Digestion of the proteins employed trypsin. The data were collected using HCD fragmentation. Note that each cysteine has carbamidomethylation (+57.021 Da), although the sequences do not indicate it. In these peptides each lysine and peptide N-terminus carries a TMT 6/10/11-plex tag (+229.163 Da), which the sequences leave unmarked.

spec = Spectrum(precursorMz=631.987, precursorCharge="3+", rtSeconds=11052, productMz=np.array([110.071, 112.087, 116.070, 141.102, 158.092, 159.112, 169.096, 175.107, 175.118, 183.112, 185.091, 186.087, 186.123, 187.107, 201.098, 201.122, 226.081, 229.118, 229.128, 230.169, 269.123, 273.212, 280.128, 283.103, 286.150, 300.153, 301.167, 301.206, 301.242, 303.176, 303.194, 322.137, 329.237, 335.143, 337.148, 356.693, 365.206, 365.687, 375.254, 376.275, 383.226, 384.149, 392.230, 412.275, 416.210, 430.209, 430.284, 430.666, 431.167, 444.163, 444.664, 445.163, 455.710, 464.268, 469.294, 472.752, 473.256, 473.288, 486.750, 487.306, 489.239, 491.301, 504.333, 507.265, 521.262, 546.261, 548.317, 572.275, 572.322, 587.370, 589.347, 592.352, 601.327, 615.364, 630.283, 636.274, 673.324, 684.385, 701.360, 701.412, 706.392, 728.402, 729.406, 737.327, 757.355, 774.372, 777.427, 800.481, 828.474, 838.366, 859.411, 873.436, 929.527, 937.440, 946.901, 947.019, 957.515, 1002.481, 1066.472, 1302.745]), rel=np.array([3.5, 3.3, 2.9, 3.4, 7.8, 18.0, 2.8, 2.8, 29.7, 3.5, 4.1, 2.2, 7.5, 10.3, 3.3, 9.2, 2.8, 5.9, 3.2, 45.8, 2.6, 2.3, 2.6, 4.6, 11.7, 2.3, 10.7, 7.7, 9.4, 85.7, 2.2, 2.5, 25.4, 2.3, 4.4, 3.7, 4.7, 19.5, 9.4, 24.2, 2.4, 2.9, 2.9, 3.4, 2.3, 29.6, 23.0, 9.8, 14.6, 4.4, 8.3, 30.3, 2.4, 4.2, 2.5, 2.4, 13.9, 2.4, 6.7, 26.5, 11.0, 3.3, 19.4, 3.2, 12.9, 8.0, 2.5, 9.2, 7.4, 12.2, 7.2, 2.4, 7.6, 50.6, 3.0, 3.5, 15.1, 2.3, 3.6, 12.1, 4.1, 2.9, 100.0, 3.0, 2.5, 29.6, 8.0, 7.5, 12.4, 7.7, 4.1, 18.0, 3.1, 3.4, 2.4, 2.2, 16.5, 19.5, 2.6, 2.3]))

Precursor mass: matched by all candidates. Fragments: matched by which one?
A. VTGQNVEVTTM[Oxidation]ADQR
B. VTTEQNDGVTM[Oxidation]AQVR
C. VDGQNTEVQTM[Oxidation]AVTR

Result: A, VTGQNVEVTTM[Oxidation]ADQR.

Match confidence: 0.99
Peaks accounted for:
729.406,b(5)
303.176,y(2)
615.364,b(4)
230.169,intact tag
175.118,y(1)
774.372,y(7)-CH4SO
487.306,b(3)
329.237,b(1)
430.284,b(2)
1002.481,y(9)-CH4SO
873.436,y(8)-CH4SO
957.515,b(7)
673.324,y(6)-CH4SO
828.474,b(6)
587.370,a(4)
701.412,a(5)
286.150,y(2)-NH3
489.239,y(4)
301.242,a(1)
201.122,internal-VT
572.275,y(5)-CH4SO
158.092,y(1)-NH3
838.366,y(7)
800.481,a(6)
229.118,internal-VE
183.112,internal-VT-H2O
636.274,y(5)
412.275,b(2)-H2O
937.440,y(8)
112.087,imm(R-NH3)
929.527,a(7)
737.327,y(6)
1066.472,y(9)
469.294,b(3)-H2O
186.087,internal-GQ